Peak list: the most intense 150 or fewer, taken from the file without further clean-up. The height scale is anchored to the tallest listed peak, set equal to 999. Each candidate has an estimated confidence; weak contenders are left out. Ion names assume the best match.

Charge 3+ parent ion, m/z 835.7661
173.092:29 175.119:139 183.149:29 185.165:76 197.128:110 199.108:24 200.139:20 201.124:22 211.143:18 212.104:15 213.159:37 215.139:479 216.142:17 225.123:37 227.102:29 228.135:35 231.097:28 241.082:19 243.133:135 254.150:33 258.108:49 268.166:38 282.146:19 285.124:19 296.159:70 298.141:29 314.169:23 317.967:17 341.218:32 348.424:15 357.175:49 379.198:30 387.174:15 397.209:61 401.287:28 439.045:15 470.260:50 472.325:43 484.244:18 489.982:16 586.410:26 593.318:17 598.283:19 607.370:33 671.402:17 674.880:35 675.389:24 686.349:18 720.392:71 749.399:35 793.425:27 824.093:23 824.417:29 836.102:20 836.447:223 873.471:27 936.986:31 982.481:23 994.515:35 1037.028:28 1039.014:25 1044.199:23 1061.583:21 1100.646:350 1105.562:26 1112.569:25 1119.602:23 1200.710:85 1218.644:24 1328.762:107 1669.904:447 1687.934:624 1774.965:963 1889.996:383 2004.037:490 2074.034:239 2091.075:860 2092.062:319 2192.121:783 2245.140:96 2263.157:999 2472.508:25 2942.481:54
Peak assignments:
175.119  y1 +R
607.370  y4 +IYR
674.880  y11^2+
1687.934  y14 +PLE
1774.965  y15 +S
1889.996  y16 +D
2004.037  y17 +N
2091.075  y18 +S
2192.121  y19 +T
2263.157  y20 +A
243.133  b2 +EI
314.169  b3 +A
1105.562  y9-NH3
1218.644  y10-NH3
1669.904  y14-H2O
936.986  y16-NH3^2+
2074.034  y18-NH3
1037.028  y18-H2O^2+
2245.140  y20-H2O
225.123  b2-H2O
296.159  b3-H2O
397.209  b4-H2O
484.244  b5-H2O
598.283  b6-H2O
215.139  a2
173.092  int(AT)
183.149  int(PL-CO)
211.143  int(PL)
231.097  int(TE)
216.142  a2 isotope
2092.062  y18 isotope
Proposed peptide: EIATSNDSPLELLGLTEDIYRR, fairly high
PTMs: none
Mass error: +0.2 ppm
Cleavages seen: 10 of 21
Protein: 3-hydroxyisobutyrate dehydrogenase (NEMVEDRAFT_v1g238019, A7RG59)
Position in protein: 265-286
Residues whose order the peaks leave open: E1-I2, P9-E11, L12-D18, I19-R21

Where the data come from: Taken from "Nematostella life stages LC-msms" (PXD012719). The sample derives from Nematostella vectensis. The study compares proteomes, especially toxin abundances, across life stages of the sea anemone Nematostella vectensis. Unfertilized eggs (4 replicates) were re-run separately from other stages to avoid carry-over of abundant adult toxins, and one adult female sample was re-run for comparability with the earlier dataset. Protease: trypsin. Source instrument: Q Exactive. Note that fragments of known charge are reported as if singly charged.